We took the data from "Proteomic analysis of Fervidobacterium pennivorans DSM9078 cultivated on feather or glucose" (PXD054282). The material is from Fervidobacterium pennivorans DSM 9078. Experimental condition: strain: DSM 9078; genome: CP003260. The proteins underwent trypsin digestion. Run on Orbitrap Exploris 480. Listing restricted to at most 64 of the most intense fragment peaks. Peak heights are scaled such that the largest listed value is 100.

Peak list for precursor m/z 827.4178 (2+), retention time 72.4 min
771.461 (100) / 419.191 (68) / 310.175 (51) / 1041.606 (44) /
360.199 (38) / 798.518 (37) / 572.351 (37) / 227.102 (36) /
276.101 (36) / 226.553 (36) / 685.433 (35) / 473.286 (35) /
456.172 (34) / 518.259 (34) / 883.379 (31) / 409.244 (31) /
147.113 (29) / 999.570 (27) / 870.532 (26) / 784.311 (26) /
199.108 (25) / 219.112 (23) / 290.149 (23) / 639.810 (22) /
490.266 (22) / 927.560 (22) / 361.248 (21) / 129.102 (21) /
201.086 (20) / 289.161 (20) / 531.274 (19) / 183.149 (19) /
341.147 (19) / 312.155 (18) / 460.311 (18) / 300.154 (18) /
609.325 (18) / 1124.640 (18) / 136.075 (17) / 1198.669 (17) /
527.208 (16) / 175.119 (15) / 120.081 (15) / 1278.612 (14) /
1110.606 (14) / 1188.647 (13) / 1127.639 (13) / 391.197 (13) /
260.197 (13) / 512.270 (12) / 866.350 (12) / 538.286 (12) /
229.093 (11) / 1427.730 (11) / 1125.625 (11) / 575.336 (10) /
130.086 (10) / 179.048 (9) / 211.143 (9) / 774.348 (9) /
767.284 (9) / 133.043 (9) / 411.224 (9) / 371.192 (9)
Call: PENDAQEVPVDVTLK
Confidence: secure
Modified residues: none; Molecular formula: C71H116N18O27; Explained intensity: 39%; Bonds covered: 12 of 14; Source protein: Fibronectin type-III domain-containing protein (Ferpe_1845, H9UEF3); Species: Fervidobacterium pennivorans; Termini: one end was not made by the enzyme; Stretches of unproven order: P1-E2, P9-V10
Ion assignments:
771.461 (100) = y7 / 419.191 (68) = unassigned / 310.175 (51) = unassigned / 1041.606 (44) = unassigned /
360.199 (38) = unassigned / 798.518 (37) = unassigned / 572.351 (37) = unassigned / 227.102 (36) = b2 /
276.101 (36) = unassigned / 226.553 (36) = unassigned / 685.433 (35) = unassigned / 473.286 (35) = unassigned /
456.172 (34) = b4 / 518.259 (34) = unassigned / 883.379 (31) = b8 / 409.244 (31) = unassigned /
147.113 (29) = y1 / 999.570 (27) = y9 / 870.532 (26) = y8 / 784.311 (26) = b7 /
199.108 (25) = a2 / 219.112 (23) = unassigned / 290.149 (23) = unassigned / 639.810 (22) = unassigned /
490.266 (22) = unassigned / 927.560 (22) = unassigned / 361.248 (21) = y3 / 129.102 (21) = y1-H2O /
201.086 (20) = unassigned / 289.161 (20) = unassigned / 531.274 (19) = unassigned / 183.149 (19) = unassigned /
341.147 (19) = b3 / 312.155 (18) = PVD internal / 460.311 (18) = y4 / 300.154 (18) = unassigned /
609.325 (18) = unassigned / 1124.640 (18) = unassigned / 136.075 (17) = unassigned / 1198.669 (17) = y11 /
527.208 (16) = b5 / 175.119 (15) = unassigned / 120.081 (15) = unassigned / 1278.612 (14) = unassigned /
1110.606 (14) = y10-NH3 / 1188.647 (13) = unassigned / 1127.639 (13) = y10 / 391.197 (13) = unassigned /
260.197 (13) = y2 / 512.270 (12) = PVDVT internal / 866.350 (12) = b8-NH3 / 538.286 (12) = unassigned /
229.093 (11) = unassigned / 1427.730 (11) = y13 / 1125.625 (11) = unassigned / 575.336 (10) = y5 /
130.086 (10) = y1-NH3 / 179.048 (9) = unassigned / 211.143 (9) = unassigned / 774.348 (9) = unassigned /
767.284 (9) = b7-NH3 / 133.043 (9) = unassigned / 411.224 (9) = VPVD internal / 371.192 (9) = unassigned